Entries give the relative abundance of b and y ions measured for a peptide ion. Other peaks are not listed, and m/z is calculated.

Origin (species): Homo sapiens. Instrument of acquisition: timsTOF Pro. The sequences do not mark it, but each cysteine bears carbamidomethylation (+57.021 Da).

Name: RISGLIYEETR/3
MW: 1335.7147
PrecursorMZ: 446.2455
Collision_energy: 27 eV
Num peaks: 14
276.167 151 y2
357.224 157 b3
405.209 284 y3
414.246 664 b4
527.330 847 b5
534.252 869 y4
534.272 159 y9++
640.414 604 b6
697.315 999 y5
803.477 143 b7
810.399 152 y6
923.483 82 y7
932.520 71 b8
1067.537 75 y9

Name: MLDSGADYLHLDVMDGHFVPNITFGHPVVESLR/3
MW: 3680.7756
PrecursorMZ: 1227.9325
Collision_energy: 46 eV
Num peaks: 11
690.276 639 b7
783.425 902 y14++
799.467 999 y7
935.909 710 b17++
1058.977 614 b19++
1221.067 482 b22++
1233.615 946 y22++
1241.664 876 y11
1442.165 736 b26++
1565.844 166 y14
1664.912 535 y15

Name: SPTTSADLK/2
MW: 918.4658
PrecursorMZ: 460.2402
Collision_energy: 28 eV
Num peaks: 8
260.197 240 y2
375.224 206 y3
446.261 363 y4
533.293 999 y5
634.341 602 y6
660.284 266 b7
735.388 576 y7
832.441 270 y8

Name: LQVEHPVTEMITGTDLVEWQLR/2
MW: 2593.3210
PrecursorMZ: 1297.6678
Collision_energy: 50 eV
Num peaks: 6
607.320 999 b5
731.383 519 y5
1033.531 568 b9
1164.572 460 b10
1216.632 529 y10
1317.680 685 y11

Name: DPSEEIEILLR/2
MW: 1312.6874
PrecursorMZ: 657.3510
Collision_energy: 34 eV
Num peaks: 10
429.162 478 b4
514.371 570 y4
558.204 563 b5
643.414 999 y5
671.288 619 b6
756.498 549 y6
885.540 711 y7
913.415 471 b8
1014.583 528 y8
1101.615 520 y9

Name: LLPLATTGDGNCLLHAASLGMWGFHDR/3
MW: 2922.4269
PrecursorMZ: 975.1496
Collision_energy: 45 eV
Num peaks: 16
324.228 512 b3
437.312 975 b4
508.349 763 b5
631.295 528 y5
710.445 625 b7
742.846 999 y13++
767.466 162 b8
817.374 585 y6
1005.436 593 y8
1021.478 966 y18++
1107.502 422 y20++
1158.026 731 y21++
1205.552 357 y10
1208.550 772 y22++
1244.068 625 y23++
1349.137 682 y25++